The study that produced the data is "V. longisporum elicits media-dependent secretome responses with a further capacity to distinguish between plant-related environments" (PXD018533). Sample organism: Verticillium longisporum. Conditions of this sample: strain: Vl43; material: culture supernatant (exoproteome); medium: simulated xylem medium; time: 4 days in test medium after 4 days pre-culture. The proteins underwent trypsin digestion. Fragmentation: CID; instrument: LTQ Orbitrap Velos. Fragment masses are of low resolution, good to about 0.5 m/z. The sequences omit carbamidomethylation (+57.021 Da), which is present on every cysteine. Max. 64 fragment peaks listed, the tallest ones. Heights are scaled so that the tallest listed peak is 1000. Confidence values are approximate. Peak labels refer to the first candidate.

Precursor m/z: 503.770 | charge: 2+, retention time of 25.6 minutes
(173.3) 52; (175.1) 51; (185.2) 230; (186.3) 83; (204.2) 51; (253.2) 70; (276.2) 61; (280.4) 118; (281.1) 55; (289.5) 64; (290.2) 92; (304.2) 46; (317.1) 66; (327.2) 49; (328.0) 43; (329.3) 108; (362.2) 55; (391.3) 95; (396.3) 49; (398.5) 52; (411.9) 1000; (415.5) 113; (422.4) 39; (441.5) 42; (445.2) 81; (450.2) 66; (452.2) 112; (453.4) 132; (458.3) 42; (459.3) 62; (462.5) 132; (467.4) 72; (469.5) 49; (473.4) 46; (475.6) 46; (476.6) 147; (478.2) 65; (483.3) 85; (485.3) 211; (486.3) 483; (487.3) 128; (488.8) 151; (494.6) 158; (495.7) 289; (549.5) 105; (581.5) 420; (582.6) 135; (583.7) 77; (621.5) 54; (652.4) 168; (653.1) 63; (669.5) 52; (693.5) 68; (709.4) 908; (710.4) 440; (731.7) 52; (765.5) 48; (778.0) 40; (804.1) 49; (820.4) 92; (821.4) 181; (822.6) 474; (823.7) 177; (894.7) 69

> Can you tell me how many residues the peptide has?
Its length is 9 residues.

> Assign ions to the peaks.
175.1 [y1+]; 185.2 [b2+]; 280.4 [b3-H2O+]; 411.9 [y7++]; 452.2 [y3+]; 581.5 [y4+]; 582.6 [y4+ 13C]; 652.4 [y5+]; 709.4 [y6+]; 710.4 [y6+ 13C]; 822.6 [y7+]; 823.7 [y7+ 13C]

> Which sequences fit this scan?
LAIGAEYNR - secure

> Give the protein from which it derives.
Isonitrile hydratase like protein (HYQ45_004257, A0A8I2ZWE4), residues 222 to 230.

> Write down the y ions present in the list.
y1, y3, y4, y5, y6 and y7.

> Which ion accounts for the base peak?
You are looking at y7++ at m/z 411.9, which corresponds to the last 7 residues (IGAEYNR), charge 2+.

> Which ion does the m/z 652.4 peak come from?
mz=652.4; ion=y5+; description=the last 5 residues (AEYNR), charge 1+